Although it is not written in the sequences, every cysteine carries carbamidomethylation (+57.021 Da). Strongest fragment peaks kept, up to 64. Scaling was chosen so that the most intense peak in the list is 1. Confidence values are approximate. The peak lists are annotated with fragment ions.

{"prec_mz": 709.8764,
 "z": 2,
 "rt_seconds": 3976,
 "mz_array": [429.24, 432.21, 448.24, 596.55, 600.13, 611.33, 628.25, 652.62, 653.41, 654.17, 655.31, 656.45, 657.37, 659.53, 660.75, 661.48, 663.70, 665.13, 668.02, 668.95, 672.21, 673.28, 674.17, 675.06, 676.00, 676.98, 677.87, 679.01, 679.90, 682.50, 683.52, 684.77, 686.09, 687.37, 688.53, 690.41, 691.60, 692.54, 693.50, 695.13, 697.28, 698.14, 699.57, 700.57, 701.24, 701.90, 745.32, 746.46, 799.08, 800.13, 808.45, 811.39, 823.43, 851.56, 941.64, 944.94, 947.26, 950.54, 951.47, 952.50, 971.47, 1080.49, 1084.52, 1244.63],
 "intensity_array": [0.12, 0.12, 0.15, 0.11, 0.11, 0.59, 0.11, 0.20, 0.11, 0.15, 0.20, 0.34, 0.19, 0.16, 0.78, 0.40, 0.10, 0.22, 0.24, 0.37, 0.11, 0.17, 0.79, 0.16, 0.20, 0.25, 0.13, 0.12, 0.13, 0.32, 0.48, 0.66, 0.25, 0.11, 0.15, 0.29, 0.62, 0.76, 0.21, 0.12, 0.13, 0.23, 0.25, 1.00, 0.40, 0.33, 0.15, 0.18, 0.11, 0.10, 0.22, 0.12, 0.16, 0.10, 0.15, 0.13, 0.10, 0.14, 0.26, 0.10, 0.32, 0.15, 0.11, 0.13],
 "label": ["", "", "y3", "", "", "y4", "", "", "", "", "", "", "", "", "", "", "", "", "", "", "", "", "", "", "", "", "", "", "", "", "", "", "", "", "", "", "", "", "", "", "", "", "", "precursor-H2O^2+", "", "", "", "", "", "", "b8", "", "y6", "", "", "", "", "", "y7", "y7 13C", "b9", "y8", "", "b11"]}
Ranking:
- GPALEQLVYCIR (0.98)
Modifications: only the fixed ones
Formula: C63H103N17O18S
Error: -0.4 ppm
Intensity explained: 19%

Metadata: Digest: trypsin. Ions fragmented via CID. Fragments were measured at unit resolution, so match them within 0.5 m/z.